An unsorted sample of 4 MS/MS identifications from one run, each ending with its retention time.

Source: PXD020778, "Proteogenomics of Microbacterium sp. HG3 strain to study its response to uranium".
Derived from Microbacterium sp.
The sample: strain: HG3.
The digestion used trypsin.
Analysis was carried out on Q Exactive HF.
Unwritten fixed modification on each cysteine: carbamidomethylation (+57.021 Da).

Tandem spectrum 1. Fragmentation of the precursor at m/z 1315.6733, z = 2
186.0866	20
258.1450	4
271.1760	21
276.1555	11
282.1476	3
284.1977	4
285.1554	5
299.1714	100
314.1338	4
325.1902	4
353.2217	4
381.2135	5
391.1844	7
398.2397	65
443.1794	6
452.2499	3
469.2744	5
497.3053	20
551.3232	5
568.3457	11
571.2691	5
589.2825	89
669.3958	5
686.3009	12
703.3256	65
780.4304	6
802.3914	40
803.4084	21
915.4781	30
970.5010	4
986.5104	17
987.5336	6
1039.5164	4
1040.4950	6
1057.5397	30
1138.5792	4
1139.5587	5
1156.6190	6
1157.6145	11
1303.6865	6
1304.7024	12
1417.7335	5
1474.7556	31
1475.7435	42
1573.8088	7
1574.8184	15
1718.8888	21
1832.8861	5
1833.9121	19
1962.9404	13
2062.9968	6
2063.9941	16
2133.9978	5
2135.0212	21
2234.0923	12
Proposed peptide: NALVVATEDGSVGNFVAAIVNPTDEK
Estimated confidence: 99%
Fragment matches: 276.1555 [y2], 391.1844 [y3], 589.2825 [y5], 703.3256 [y6], 802.3914 [y7], 915.4781 [y8], 986.5104 [y9], 1057.5397 [y10], 1156.6190 [y11], 1303.6865 [y12], 1417.7335 [y13], 1474.7556 [y14], 1832.8861 [y18], 2062.9968 [y20], 186.0866 [b2], 299.1714 [b3], 398.2397 [b4], 497.3053 [b5], 568.3457 [b6], 669.3958 [b7], 258.1450 [y2-H2O], 571.2691 [y5-H2O], 686.3009 [y6-NH3], 282.1476 [b3-NH3], 381.2135 [b4-NH3], 551.3232 [b6-NH3], 780.4304 [b8-H2O], 1039.5164 [b11-H2O], 1040.4950 [b11-NH3], 1138.5792 [b12-H2O], 1139.5587 [b12-NH3], 271.1760 [a3], 284.1977 [int. ALV], 314.1338 [int. PTD], 443.1794 [int. PTDE]
Eluted at 113.0 min

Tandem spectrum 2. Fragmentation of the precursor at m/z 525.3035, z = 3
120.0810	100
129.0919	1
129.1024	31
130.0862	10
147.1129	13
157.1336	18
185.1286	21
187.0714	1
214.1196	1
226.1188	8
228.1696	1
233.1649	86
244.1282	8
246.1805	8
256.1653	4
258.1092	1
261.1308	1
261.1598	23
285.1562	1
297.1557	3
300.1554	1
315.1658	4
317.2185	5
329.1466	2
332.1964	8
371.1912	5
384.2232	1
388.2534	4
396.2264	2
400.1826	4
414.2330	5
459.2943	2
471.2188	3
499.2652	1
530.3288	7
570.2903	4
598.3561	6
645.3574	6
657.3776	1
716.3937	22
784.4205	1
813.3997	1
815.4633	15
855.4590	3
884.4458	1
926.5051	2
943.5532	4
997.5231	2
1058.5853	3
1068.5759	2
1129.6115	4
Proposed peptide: FIALADKVADAAAAVK
Estimated confidence: 99%
Fragment matches: 147.1129 [y1], 246.1805 [y2], 317.2185 [y3], 388.2534 [y4], 459.2943 [y5], 530.3288 [y6], 645.3574 [y7], 716.3937 [y8], 815.4633 [y9], 943.5532 [y10], 1058.5853 [y11], 1129.6115 [y12], 657.3776 [y14²⁺], 261.1598 [b2], 332.1964 [b3], 129.1024 [y1-H2O], 130.0862 [y1-NH3], 228.1696 [y2-H2O], 233.1649 [a2], 157.1336 [int. IA-CO], 185.1286 [int. IA], 187.0714 [int. AD], 214.1196 [int. AAA], 244.1282 [int. DK], 256.1653 [int. ALA], 258.1092 [int. ADA], 285.1562 [int. AAAA], 300.1554 [int. LAD], 315.1658 [int. ADK], 329.1466 [int. ADAA], 371.1912 [int. ALAD], 414.2330 [int. ADKV], 120.0810 [immonium F]
Eluted at 68.3 min

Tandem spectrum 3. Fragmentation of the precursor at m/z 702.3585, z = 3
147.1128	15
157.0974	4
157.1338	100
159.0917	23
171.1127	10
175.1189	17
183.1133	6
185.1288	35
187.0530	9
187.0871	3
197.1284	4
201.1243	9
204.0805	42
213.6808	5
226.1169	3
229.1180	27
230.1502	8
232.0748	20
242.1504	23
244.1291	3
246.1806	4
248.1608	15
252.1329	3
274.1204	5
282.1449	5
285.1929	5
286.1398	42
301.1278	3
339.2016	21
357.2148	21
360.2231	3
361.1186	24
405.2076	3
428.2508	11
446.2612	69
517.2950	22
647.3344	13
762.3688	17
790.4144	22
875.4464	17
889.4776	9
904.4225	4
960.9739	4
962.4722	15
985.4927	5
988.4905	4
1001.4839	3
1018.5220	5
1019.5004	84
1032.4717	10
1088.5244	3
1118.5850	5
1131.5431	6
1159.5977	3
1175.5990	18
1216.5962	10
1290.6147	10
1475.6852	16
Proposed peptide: ALGAEQDRFVEVSWAPTTK
Estimated confidence: 99%
Fragment matches: 147.1128 [y1], 248.1608 [y2], 446.2612 [y4], 517.2950 [y5], 790.4144 [y7], 889.4776 [y8], 1018.5220 [y9], 960.9739 [y17²⁺], 185.1288 [b2], 242.1504 [b3], 988.4905 [b9], 1216.5962 [b11], 230.1502 [y2-H2O], 428.2508 [y4-H2O], 157.1338 [a2], 171.1127 [int. LG], 201.1243 [int. VE-CO], 229.1180 [int. VE], 274.1204 [int. SW], 159.0917 [immonium W]
Eluted at 63.0 min

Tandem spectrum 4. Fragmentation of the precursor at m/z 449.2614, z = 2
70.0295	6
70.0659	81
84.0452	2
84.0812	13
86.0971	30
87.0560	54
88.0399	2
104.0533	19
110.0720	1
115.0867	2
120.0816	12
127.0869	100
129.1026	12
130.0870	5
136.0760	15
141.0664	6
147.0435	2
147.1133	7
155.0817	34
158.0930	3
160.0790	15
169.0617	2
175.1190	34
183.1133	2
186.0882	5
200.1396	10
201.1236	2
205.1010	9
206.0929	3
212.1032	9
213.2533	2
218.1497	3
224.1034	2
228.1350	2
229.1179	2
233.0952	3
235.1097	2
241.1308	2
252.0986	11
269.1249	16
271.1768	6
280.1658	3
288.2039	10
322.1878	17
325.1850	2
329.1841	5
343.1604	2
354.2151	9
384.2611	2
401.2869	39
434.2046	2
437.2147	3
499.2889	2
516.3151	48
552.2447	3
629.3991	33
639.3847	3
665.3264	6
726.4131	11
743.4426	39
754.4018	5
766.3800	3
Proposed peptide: GPNLDLLR
Estimated confidence: 85%
Close rivals: GPNIDLLR - 10%
Fragment matches (top candidate): 175.1190 [y1], 288.2039 [y2], 401.2869 [y3], 516.3151 [y4], 629.3991 [y5], 743.4426 [y6], 155.0817 [b2], 269.1249 [b3], 158.0930 [y1-NH3], 271.1768 [y2-NH3], 384.2611 [y3-NH3], 499.2889 [y4-NH3], 726.4131 [y6-NH3], 252.0986 [b3-NH3], 127.0869 [a2], 241.1308 [a3], 200.1396 [int. NL-CO], 201.1236 [int. LD-CO], 212.1032 [int. PN], 228.1350 [int. NL], 229.1179 [int. LD], 325.1850 [int. PNL], 343.1604 [int. NLD], 70.0659 [immonium P], 86.0971 [immonium L/I], 87.0560 [immonium N], 88.0399 [immonium D]
Eluted at 52.9 min